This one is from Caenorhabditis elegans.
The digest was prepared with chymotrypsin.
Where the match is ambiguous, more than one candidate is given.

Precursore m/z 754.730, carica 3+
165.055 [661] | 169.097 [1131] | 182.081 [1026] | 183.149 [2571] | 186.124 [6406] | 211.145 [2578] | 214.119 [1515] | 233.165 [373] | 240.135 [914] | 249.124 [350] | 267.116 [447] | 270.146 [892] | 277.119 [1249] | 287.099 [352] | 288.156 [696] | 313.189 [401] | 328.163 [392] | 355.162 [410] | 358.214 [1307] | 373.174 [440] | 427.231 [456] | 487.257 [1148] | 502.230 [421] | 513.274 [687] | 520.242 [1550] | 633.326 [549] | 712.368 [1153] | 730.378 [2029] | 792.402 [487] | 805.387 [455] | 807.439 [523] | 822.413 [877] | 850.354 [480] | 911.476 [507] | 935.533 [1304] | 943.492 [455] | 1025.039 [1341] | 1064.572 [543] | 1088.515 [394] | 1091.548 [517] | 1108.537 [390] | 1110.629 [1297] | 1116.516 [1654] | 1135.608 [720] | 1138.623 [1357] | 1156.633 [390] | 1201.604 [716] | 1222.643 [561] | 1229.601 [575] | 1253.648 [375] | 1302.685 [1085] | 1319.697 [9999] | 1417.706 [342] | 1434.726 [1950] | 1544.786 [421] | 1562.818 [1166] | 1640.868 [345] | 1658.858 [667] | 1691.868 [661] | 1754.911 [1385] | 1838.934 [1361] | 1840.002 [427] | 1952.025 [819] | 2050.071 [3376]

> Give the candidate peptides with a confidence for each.
NVPLFEKDPSAEKRIENLY (prob. 99%)

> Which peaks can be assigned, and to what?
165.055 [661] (unassigned) | 169.097 [1131] (unassigned) | 182.081 [1026] (y1) | 183.149 [2571] (int(PL-CO)) | 186.124 [6406] (a2) | 211.145 [2578] (int(PL)) | 214.119 [1515] (b2) | 233.165 [373] (unassigned) | 240.135 [914] (unassigned) | 249.124 [350] (int(FE-CO)) | 267.116 [447] (unassigned) | 270.146 [892] (unassigned) | 277.119 [1249] (int(FE)) | 287.099 [352] (unassigned) | 288.156 [696] (unassigned) | 313.189 [401] (unassigned) | 328.163 [392] (unassigned) | 355.162 [410] (int(EKD-H2O)) | 358.214 [1307] (int(PLF)) | 373.174 [440] (int(EKD)) | 427.231 [456] (unassigned) | 487.257 [1148] (int(PLFE)) | 502.230 [421] (unassigned) | 513.274 [687] (unassigned) | 520.242 [1550] (y4-H2O) | 633.326 [549] (y5-H2O) | 712.368 [1153] (unassigned) | 730.378 [2029] (int(PLFEKD)) | 792.402 [487] (unassigned) | 805.387 [455] (unassigned) | 807.439 [523] (y6) | 822.413 [877] (unassigned) | 850.354 [480] (unassigned) | 911.476 [507] (unassigned) | 935.533 [1304] (y7) | 943.492 [455] (b8) | 1025.039 [1341] (y17^2) | 1064.572 [543] (y8) | 1088.515 [394] (unassigned) | 1091.548 [517] (unassigned) | 1108.537 [390] (unassigned) | 1110.629 [1297] (unassigned) | 1116.516 [1654] (unassigned) | 1135.608 [720] (y9) | 1138.623 [1357] (unassigned) | 1156.633 [390] (unassigned) | 1201.604 [716] (unassigned) | 1222.643 [561] (y10) | 1229.601 [575] (unassigned) | 1253.648 [375] (unassigned) | 1302.685 [1085] (unassigned) | 1319.697 [9999] (y11) | 1417.706 [342] (y12-NH3) | 1434.726 [1950] (y12) | 1544.786 [421] (unassigned) | 1562.818 [1166] (y13) | 1640.868 [345] (unassigned) | 1658.858 [667] (unassigned) | 1691.868 [661] (y14) | 1754.911 [1385] (unassigned) | 1838.934 [1361] (y15) | 1840.002 [427] (unassigned) | 1952.025 [819] (y16) | 2050.071 [3376] (unassigned)